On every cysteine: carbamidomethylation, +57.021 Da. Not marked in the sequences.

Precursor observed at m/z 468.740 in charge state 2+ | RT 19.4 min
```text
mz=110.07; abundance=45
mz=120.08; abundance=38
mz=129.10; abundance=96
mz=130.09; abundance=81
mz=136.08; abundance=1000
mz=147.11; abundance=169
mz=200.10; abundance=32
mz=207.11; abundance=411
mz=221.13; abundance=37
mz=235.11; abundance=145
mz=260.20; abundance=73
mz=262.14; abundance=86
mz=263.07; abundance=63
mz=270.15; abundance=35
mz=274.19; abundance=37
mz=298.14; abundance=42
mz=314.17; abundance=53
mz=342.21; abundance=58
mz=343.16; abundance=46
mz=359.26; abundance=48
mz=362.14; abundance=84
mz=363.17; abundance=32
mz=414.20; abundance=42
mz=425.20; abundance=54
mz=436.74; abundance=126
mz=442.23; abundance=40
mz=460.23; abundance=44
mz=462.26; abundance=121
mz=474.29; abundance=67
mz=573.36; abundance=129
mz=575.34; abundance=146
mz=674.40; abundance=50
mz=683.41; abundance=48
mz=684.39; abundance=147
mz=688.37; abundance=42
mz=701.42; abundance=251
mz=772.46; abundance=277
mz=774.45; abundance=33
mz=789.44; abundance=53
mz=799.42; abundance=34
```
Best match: M(+15.99)DVISIDK 99%
Modifications: oxidation on M1; Share of listed intensity explained: 24%; Bonds covered: 6 of 7; Protein: Small ribosomal subunit protein eS4, X isoform (RPS4X, P62701); Position in protein: 87-94; Taxon: Homo sapiens
Peak labels:
147.11: y_1
575.34: y_5
436.74: p-64^2
462.26: y_4
129.10: y_1-18
262.14: y_2
362.14: b_3
130.09: y_1-17
263.07: b_2
789.44: y_7
298.14: b_3-64

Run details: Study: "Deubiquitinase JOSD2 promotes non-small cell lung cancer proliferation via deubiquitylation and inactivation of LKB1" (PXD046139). The sample under study is from Homo sapiens. Sample details: material: cell lysate affinity pull-down. Protein digestion was performed with trypsin. MS/MS on Q Exactive Plus, fragmentation by HCD.